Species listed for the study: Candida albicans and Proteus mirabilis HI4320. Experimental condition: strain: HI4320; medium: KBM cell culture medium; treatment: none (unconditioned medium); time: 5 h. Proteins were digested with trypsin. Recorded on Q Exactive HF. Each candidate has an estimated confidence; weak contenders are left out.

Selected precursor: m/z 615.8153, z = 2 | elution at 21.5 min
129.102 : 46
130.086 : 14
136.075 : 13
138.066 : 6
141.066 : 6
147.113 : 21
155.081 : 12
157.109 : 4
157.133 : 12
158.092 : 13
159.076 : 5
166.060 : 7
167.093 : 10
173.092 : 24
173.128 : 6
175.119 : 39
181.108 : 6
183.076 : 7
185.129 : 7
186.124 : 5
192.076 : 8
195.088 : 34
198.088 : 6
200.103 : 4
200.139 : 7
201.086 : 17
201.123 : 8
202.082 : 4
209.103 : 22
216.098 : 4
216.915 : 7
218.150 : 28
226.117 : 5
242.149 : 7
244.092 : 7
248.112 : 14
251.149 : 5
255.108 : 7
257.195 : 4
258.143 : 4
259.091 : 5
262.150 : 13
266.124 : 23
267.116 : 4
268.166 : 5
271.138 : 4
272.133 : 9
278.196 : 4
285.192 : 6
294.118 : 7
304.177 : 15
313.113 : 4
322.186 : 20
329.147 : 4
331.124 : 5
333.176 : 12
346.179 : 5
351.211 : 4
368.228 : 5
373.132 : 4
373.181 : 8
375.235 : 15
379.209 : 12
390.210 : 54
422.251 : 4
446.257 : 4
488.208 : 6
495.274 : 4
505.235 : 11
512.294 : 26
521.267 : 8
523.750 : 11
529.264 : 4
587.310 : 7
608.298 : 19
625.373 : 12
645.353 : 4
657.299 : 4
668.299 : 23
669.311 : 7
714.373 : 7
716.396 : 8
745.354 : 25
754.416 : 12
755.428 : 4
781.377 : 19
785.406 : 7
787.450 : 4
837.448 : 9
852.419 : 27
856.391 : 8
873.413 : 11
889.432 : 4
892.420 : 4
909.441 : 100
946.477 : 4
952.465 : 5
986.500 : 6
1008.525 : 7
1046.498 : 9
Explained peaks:
ion	m/z
y1	175.119
y3	390.210
y4	505.235
y5	668.299
y6	781.377
y7	852.419
y8	909.441
y9	1046.498
y9++	523.750
b2	185.129
b3	322.186
b4	379.209
y1-H2O	157.109
y1-NH3	158.092
y2-NH3	272.133
y3-NH3	373.181
y4-NH3	488.208
y8-NH3	892.420
b3-H2O	304.177
a2	157.133
a4	351.211
internal GAL	242.149
internal AHG	266.124
internal DTN-H2O	313.113
internal DTN	331.124
immonium Y	136.075
Candidate: LAHGALYDTNR
Probability correct: 0.99
PTMs: none
Elemental formula: C53H83N17O17
Theoretical neutral mass: 1229.6153 Da
From protein: Ribonuclease T (rnt, B4EWM3)
Protein positions: 179-189
Organism: Proteus mirabilis
Precursor neutral mass: 1229.616 Da
Order not fixed by the main ion series: L1-A2, T9-N10
Probably mixed in: KGVTEAGAAIDAK [z=2] - y1 147.113, b2 186.124, y2 218.150, b3 285.192, y3 333.176, y4 446.257, y7 645.353, b8 714.373, y8 716.396, y10 946.477